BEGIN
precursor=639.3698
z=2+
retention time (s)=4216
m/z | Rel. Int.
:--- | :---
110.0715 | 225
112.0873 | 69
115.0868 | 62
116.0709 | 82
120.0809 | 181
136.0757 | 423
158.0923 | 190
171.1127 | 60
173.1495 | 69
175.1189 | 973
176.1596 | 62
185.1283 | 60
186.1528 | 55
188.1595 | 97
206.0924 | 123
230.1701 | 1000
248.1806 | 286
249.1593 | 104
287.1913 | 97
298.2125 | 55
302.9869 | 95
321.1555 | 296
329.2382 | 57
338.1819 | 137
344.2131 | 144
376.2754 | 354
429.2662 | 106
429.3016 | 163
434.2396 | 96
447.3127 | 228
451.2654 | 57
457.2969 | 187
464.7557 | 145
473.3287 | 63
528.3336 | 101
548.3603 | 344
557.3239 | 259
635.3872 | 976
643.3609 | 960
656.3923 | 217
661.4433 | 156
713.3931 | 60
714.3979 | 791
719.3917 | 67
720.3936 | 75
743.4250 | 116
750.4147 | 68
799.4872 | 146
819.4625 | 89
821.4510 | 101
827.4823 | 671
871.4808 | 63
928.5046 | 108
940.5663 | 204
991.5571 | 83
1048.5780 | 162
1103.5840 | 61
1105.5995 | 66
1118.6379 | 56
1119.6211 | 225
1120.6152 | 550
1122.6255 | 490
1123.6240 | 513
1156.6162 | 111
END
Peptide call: [TMT6plex]-GGIADALLYR
How sure: near certain, 99%
Modifications: a TMT 6/10/11-plex tag on the N-terminus
Molecular formula: C55[13C]4H97N14[15N]O16
Theoretical neutral mass: 1276.7342 Da
Matched intensity: 57%
Source protein: Cytochrome c oxidase subunit 7A2, mitochondrial (COX7A2, A0A9L0RJM5)
Residues: 79-88
Organism: Equus caballus
Residues the ladder does not order: none
Peak annotations: 112.0873 [imm. R-17] | 136.0757 [imm. Y] | 158.0923 [y1-17] | 171.1127 [int(GI)] | 175.1189 [y1] | 185.1283 [int(IA)] | 230.1701 [whole tag] | 287.1913 [b1] | 298.2125 [int(ALL)] | 321.1555 [y2-17] | 338.1819 [y2] | 344.2131 [b2] | 429.3016 [a3] | 434.2396 [y3-17] | 451.2654 [y3] | 457.2969 [b3] | 528.3336 [b4] | 635.3872 [y5] | 643.3609 [b5] | 714.3979 [b6] | 750.4147 [y6] | 799.4872 [a7] | 821.4510 [y7] | 827.4823 [b7] | 940.5663 [b8] | 991.5571 [y9]

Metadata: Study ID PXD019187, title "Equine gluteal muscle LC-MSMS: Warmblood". The sample comes from Equus caballus. Recorded for this sample: strain: Warmblood; material: gluteus medius muscle; mixed groups: myofibrillar myopathy and control horses in one TMT10 set; extract: RIPA buffer protein extract, tryptic peptides. The proteins underwent trypsin digestion. Tandem mass spectra were obtained on Q Exactive HF.